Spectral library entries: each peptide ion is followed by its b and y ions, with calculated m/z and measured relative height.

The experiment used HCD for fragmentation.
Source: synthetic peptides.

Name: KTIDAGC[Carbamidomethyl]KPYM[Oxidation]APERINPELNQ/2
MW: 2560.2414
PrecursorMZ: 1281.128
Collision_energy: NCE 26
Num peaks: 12
458.2609 38 b4
600.2988 38 y5
746.3502 12 b7
874.4451 88 b8
981.4822 12 b17^2
1052.5011 100 y18^2
1094.5299 38 b19^2
1110.0146 12 y19^2
1151.0719 50 b20^2
1208.0934 38 b21^2
1209.6222 12 y10
1217.0804 25 y21^2

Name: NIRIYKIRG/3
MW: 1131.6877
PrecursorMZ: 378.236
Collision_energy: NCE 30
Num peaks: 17
192.6213 5 b3^2
228.1343 3 b2
232.1404 10 y2
237.1634 3 y4^2
249.1634 2 b4^2
318.6950 6 y5^2
345.2245 94 y3
375.2371 4 y6^2
384.2354 30 b3
453.2876 96 y7^2
473.3195 64 y4
497.3195 19 b4
509.8297 100 y8^2
636.3828 22 y5
660.3828 8 b5
749.4669 9 y6
788.4777 2 b6

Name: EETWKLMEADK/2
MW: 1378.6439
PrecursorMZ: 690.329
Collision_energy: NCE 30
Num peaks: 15
147.1128 71 y1
259.0925 5 b2
262.1397 63 y2
333.1768 76 y3
360.1401 5 b3
462.2195 60 y4
546.2195 3 b4
593.2599 100 y5
674.3144 23 b5
706.3440 79 y6
787.3985 40 b6
918.4390 28 b7
1047.4816 29 b8
1118.5187 19 b9
1233.5457 45 b10

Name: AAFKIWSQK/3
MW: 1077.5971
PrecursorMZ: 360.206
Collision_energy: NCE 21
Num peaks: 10
143.0815 16 b2
147.1128 6 y1
275.1714 1 y2
362.2034 11 y3
395.2345 21 y6^2
468.7687 100 y7^2
504.2873 69 y8^2
548.2827 18 y4
661.3668 34 y5
789.4617 7 y6

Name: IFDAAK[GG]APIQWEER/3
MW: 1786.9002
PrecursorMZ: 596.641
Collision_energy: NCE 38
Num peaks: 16
175.1190 23 y1
261.1598 13 b2
304.1616 21 y2
376.1867 13 b3
433.2041 11 y3
447.2238 2 b4
479.2431 4 y7^2
514.7616 1 y8^2
518.2609 1 b5
619.2834 29 y4
747.3420 26 y5
860.4261 10 y6
957.4789 100 y7
1028.5160 51 y8
1270.6538 6 y9
1341.6909 2 y10

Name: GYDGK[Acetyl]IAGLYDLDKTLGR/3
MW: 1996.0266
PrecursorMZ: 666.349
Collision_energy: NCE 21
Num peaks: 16
221.0921 17 b2
336.1190 12 b3
393.1405 2 b4
540.7878 5 y9^2
563.2460 12 b5
597.3299 3 y10^2
625.8406 35 y11^2
661.3591 88 y12^2
676.3301 11 b6
717.9012 96 y13^2
747.3672 5 b7
802.9540 16 y14^2
831.4647 51 y15^2
888.9781 100 y16^2
917.4727 2 b9
1080.5360 1 b10

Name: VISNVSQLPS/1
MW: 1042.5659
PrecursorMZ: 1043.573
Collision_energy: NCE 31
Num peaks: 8
203.1026 56 y2
213.1598 27 b2
316.1867 14 y3
414.2347 74 b4
513.3031 100 b5
600.3351 24 b6
728.3937 64 b7
841.4778 70 b8

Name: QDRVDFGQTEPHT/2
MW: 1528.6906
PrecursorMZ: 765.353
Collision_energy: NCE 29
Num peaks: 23
257.1244 14 y2
354.1772 100 y3
400.1939 5 b3
473.7225 5 b8^2
483.2198 3 y4
499.2623 2 b4
524.2463 7 b9^2
584.2675 7 y5
588.7676 5 b10^2
614.2892 36 b5
637.2940 3 b11^2
643.8098 10 y11^2
705.8235 43 b12^2
761.3577 7 b6
769.3475 5 y7
818.3792 5 b7
916.4159 10 y8
946.4377 10 b8
1031.4429 3 y9
1047.4854 7 b9
1130.5112 3 y10
1176.5280 95 b10
1273.5808 3 b11

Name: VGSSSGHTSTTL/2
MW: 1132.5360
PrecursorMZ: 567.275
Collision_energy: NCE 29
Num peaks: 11
132.1019 32 y1
157.0972 49 b2
233.1496 62 y2
244.1292 15 b3
800.3533 11 b9
803.3893 23 y8
890.4214 30 y9
901.4010 33 b10
977.4534 35 y10
1002.4487 20 b11
1034.4749 100 y11

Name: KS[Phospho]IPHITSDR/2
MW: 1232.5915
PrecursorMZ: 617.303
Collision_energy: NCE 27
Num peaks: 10
175.1190 28 y1
364.6879 5 y6^2
413.2143 46 y7^2
469.7563 11 y8^2
478.2256 18 y4
553.2555 5 y9^2
591.3097 11 y5
728.3686 11 y6
825.4213 100 y7
938.5054 61 y8

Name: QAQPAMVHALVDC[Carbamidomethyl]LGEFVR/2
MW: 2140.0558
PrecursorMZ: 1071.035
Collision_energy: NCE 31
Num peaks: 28
175.1190 28 y1
200.1030 12 b2
328.1616 28 b3
421.2558 17 y3
496.2514 7 b5
550.2984 4 y4
607.3198 20 y5
627.2919 8 b6
708.3586 33 y12^2
720.4039 12 y6
726.3604 12 b7
823.4131 4 y14^2
858.9316 4 y15^2
863.4193 8 b8
880.4346 59 y7
907.4580 63 y16^2
934.4564 9 b9
995.4615 31 y8
1007.0059 4 y18^2
1047.5404 9 b10
1094.5299 35 y9
1207.6140 44 y10
1278.6511 61 y11
1415.7100 100 y12
1514.7784 36 y13
1645.8188 13 y14
1716.8560 7 y15
1813.9088 35 y16

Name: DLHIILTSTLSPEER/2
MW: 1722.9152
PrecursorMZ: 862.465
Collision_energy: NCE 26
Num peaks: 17
175.1190 9 y1
304.1616 10 y2
366.1772 99 b3
479.2613 78 b4
530.2569 14 y4
592.3453 51 b5
617.2889 20 y5
705.4294 35 b6
748.4094 47 y13^2
804.9514 16 y14^2
806.4771 18 b7
831.4207 30 y7
918.4527 51 y8
1019.5004 67 y9
1132.5845 86 y10
1245.6685 100 y11
1358.7526 45 y12

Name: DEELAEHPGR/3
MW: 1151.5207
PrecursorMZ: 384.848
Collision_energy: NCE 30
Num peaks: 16
165.1002 5 y3^2
175.1190 33 y1
232.1404 5 y2
233.6297 28 y4^2
245.0768 27 b2
298.1510 10 y5^2
329.1932 100 y3
333.6695 46 y6^2
374.1194 4 b3
390.2116 26 y7^2
454.7329 5 y8^2
466.2521 37 y4
519.2542 1 y9^2
595.2947 22 y5
666.3318 32 y6
779.4158 2 y7